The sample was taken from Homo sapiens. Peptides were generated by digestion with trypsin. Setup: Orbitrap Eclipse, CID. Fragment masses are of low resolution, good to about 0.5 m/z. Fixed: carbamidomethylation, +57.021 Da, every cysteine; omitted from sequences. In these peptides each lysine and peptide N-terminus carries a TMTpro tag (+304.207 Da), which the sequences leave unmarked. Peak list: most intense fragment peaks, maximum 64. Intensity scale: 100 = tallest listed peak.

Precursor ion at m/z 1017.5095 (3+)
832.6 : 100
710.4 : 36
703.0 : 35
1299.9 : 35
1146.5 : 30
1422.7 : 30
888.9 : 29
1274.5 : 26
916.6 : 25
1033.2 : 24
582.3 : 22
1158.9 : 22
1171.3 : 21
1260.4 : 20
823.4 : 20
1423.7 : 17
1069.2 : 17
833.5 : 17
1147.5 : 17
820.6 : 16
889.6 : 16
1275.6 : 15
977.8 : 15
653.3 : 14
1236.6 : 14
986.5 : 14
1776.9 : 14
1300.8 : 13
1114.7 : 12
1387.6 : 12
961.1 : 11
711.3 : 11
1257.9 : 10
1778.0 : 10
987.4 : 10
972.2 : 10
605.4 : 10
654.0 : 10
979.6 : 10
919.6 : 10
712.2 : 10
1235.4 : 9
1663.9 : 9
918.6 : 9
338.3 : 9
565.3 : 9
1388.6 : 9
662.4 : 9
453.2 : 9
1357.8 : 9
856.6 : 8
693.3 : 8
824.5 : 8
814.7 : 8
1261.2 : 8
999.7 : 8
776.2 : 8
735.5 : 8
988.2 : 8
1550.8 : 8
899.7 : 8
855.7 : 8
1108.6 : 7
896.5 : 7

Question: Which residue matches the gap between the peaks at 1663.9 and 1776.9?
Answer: Measured gap 113.0 versus residue mass 113.1: a match to leucine or isoleucine (L/I).

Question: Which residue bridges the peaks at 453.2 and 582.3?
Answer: The difference is 129.1, which corresponds to glutamate (E), residue mass 129.0.

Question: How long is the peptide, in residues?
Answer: Residue count: 22.

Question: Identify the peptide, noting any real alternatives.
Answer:
1. FLGLDEEQSVQLLQCYLQEDYR [99%]

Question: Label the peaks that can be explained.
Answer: {"832.6": "b12++", "710.4": "y5", "703.0": "b10-H2O++", "1299.9": "b19++", "1146.5": "y8", "1422.7": "b10", "888.9": "b13++", "1274.5": "y9", "1033.2": "b15++", "582.3": "y4", "1158.9": "y18++", "1171.3": "b17++", "823.4": "y6", "1423.7": "b10 M+1", "1147.5": "y8 M+1", "1275.6": "y9 M+1", "1236.6": "b8", "986.5": "y7", "1776.9": "b13", "1114.7": "b16++", "1387.6": "y10", "711.3": "y5 M+1", "1778.0": "b13 M+1", "987.4": "y7 M+1", "972.2": "y15++", "979.6": "b6", "1235.4": "b18++", "1663.9": "b12", "338.3": "y2", "565.3": "b2", "1388.6": "y10 M+1", "453.2": "y3", "693.3": "y5-NH3", "824.5": "y6 M+1", "776.2": "b11++", "735.5": "b4", "1550.8": "b11", "855.7": "y13-H2O++", "1108.6": "b7"}

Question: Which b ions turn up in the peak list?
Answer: b2, b4, b6, b7, b8, b10, b11, b12, b13, b15, b16, b17, b18 and b19.

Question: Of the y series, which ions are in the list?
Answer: y2, y3, y4, y5, y6, y7, y8, y9, y10, y15 and y18.